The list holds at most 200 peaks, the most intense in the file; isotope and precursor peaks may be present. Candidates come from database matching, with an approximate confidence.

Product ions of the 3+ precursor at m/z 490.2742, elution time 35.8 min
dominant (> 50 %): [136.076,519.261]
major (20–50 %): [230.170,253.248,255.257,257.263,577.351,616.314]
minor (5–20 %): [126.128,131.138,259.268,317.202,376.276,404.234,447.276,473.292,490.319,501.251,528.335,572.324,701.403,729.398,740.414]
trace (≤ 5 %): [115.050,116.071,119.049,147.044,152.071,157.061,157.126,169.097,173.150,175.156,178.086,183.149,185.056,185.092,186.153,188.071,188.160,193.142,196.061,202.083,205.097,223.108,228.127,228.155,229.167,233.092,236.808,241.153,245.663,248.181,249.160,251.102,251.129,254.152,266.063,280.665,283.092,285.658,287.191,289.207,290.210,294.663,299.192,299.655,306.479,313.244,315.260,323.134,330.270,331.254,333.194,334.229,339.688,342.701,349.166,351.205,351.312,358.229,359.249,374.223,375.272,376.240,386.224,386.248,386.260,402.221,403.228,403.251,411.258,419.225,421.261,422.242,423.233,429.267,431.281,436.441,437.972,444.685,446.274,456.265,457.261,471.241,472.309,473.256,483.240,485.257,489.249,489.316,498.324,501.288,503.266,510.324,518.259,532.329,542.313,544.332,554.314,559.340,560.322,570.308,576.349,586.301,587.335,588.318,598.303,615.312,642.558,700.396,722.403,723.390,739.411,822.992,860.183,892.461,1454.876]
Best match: (tmt)-SSDPIYSNK(tmt) - confident, 99%
Modified residues: a TMT 6/10/11-plex tag on the N-terminus and a TMT 6/10/11-plex tag on K9
Molecular formula: C59[13C]8H107N13[15N]2O21
Mass error: +2.2 ppm
Share of listed intensity explained: 66%
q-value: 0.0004
Residues whose order the peaks leave open: none
Peak identities:
reporter ion	126.128
reporter ion	131.138
imm Y	136.076
int(SN)	202.083
int(YS-CO)	223.108
tag ion	230.170
int(YS-H2O)	233.092
y(2)++	245.663
int(YS)	251.102
y(3)-NH3++	280.665
a(1)	289.207
a(1) isotope	290.210
b(1)	317.202
y(1)-NH3	359.249
a(2)	376.240
y(1)	376.276
b(2)-H2O	386.224
b(2)	404.234
y(2)-H2O	472.309
y(2)-NH3	473.292
b(3)-H2O	501.251
b(3)	519.261
y(3)-H2O	559.340
y(3)-NH3	560.322
y(3)	577.351
a(4)	588.318
b(4)-H2O	598.303
b(4)	616.314
a(5)	701.403
y(4)-H2O	722.403
y(4)-NH3	723.390
b(5)	729.398
y(4)	740.414
b(6)	892.461

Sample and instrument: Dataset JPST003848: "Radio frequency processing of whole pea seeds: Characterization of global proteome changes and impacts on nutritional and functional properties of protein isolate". The sample was sourced from Lathyrus oleraceus subsp. oleraceus. Sample details: material: seed protein isolate. Digestion enzyme: trypsin. MS/MS acquired on Q Exactive.